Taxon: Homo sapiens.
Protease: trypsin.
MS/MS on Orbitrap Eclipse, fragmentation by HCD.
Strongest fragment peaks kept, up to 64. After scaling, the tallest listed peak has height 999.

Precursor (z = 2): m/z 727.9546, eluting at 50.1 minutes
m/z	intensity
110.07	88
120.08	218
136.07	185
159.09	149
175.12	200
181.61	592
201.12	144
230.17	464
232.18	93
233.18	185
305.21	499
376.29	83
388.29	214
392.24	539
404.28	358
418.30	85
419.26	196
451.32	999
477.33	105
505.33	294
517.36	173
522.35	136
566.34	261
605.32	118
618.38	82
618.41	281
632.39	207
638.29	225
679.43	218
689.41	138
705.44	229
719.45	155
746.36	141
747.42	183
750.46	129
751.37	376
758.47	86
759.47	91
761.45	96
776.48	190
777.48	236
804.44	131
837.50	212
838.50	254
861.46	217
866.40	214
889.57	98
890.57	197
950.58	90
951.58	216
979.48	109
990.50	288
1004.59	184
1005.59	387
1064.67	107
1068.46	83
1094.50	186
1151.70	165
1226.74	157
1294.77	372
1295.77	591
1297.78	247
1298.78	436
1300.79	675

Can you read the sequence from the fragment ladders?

The precursor m/z of 727.9546 at charge 2+ translates to a neutral mass of 1453.895 Da.

We read the y series from the C-terminus, starting from water plus a proton (19.018):
y1 451.32: +432.30 = K(+304.21)
y2 566.34: +115.02 = D
y3 679.43: +113.09 = L/I
y4 750.46: +71.03 = A
y5 837.50: +87.04 = S
y6 950.58: +113.08 = L/I
From the last y ion up to MH+: 504.32 = possibly L/I + S, or T + V, after taking off the terminal +304.21 (order not shown)

b ladder, read from the N-terminal end, beginning with a proton (1.007):
b1 392.24: +391.23 = S with the terminal +304.21
b2 505.33: +113.09 = L/I
b3 618.41: +113.08 = L/I
b4 705.44: +87.03 = S
b5 776.48: +71.04 = A
b6 889.57: +113.09 = L/I
b7 1004.59: +115.02 = D
Last b -> MH+ - H2O (whole peptide): 432.30 = K(+304.21)

This spectrum was matched to [TMTpro]-SILSALDK[TMTpro], which has a computed mass of 1453.900 Da. Note that the steps do not separate L from I.

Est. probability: 0.99
Labelled peaks: y1 (451.32); y2 (566.34); y3 (679.43); y4 (750.46); y5 (837.50); y5²⁺ (419.26); y6 (950.58); b1 (392.24); b2 (505.33); b3 (618.41); b4 (705.44); b5 (776.48); b6 (889.57); b7 (1004.59); b5-H2O (758.47); a2 (477.33); cleaved tag (305.21)